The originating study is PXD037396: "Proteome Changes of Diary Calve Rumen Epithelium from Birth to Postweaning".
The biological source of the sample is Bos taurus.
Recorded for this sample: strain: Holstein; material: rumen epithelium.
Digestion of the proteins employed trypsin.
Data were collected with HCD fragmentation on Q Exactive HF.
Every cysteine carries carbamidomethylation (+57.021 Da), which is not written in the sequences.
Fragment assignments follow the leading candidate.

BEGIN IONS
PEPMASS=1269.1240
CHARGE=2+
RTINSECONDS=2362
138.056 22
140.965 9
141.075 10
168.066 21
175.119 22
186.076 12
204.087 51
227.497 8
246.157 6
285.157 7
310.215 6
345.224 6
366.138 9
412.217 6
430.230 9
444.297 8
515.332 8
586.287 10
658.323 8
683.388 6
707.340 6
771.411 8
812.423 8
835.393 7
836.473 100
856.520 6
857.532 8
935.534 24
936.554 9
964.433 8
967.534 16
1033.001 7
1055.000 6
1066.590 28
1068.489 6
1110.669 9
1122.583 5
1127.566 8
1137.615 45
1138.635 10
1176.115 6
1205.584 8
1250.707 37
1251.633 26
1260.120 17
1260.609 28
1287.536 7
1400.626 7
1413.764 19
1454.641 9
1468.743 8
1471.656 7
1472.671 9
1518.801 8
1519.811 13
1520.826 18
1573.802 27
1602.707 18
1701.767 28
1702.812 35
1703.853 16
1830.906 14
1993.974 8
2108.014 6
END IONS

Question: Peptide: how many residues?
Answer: 22 residues.

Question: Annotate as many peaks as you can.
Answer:
- y1, 175.12
- y2, 246.16
- y3, 345.22
- y4, 444.30
- y5, 515.33
- y8, 836.47
- y9, 935.53
- y10, 1066.59
- y11, 1137.62
- y12, 1250.71
- y13, 1413.76
- y14, 1573.80
- y16, 1830.91
- y17, 1993.97
- y18, 2108.01
- b4, 430.23
- b6, 707.34
- b7, 835.39
- b8, 964.43
- b10, 1287.54
- b11, 1400.63
- b12, 1471.66
- b13, 1602.71
- b14, 1701.77
- b4-H2O, 412.22
- b12-NH3, 1454.64
- precursor-H2O²⁺, 1260.12
- precursor-NH3²⁺, 1260.61
- b12 iso1, 1472.67

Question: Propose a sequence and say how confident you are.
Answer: KSVDNYQECYLAMVPSHAVVAR (0.99)

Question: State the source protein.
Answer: Serotransferrin (TF, A0AAA9U1B9), residues 269 to 290.

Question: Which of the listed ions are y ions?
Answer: y1, y2, y3, y4, y5, y8, y9, y10, y11, y12, y13, y14, y16, y17 and y18.

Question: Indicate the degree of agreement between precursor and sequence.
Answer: Error +5.2 ppm vs. calculated m/z 1269.1174.